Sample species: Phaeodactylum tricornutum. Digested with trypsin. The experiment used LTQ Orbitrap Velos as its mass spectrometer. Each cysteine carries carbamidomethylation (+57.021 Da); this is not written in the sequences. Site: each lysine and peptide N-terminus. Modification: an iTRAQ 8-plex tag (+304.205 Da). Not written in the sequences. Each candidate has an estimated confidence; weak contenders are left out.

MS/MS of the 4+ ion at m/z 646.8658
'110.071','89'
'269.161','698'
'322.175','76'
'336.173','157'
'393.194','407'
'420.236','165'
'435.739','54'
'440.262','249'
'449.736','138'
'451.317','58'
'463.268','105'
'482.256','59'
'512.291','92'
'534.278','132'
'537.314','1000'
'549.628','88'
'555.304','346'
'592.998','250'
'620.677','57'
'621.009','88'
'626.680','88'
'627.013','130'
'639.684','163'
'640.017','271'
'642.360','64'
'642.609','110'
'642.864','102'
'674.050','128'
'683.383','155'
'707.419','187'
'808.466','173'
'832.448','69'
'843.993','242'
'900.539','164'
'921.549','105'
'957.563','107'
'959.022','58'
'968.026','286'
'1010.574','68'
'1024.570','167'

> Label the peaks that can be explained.
imm. H = 110.071, y(5)^2 = 269.161, b(3)^2 = 336.173, b(4)^2 = 393.194, b(1) = 420.236, y(4) = 440.262, b(5)^2 = 449.736, b(7)^3 = 463.268, b(8)^3 = 512.291, b(2) = 534.278, y(5) = 537.314, b(9)^3 = 555.304, b(10)^3 = 592.998, b(11)^3 = 626.680, b(11)^3 isotope = 627.013, p-18^4 = 642.360, p-17^4 = 642.609, p-17^4 isotope = 642.864, b(13)^3 = 683.383, y(7) = 707.419, y(8) = 808.466, b(9)^2 = 832.448, y(13)^2 = 843.993, y(14)^2 = 900.539, y(9) = 921.549, y(15)^2 = 957.563, b(12)-18^2 = 959.022, b(12)^2 = 968.026, b(13)^2 = 1024.570

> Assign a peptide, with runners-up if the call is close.
1. DNHNLGKFELTGIPPAPR: firm, 99%

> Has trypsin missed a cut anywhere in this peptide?
The peptide has 1, after K7.

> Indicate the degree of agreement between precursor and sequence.
From the calculated m/z, 646.8668, an error of -1.6 ppm follows.

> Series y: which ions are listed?
y4, y5, y7, y8, y9, y13, y14 and y15.

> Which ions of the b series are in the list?
b1, b2, b3, b4, b5, b7, b8, b9, b10, b11, b12 and b13.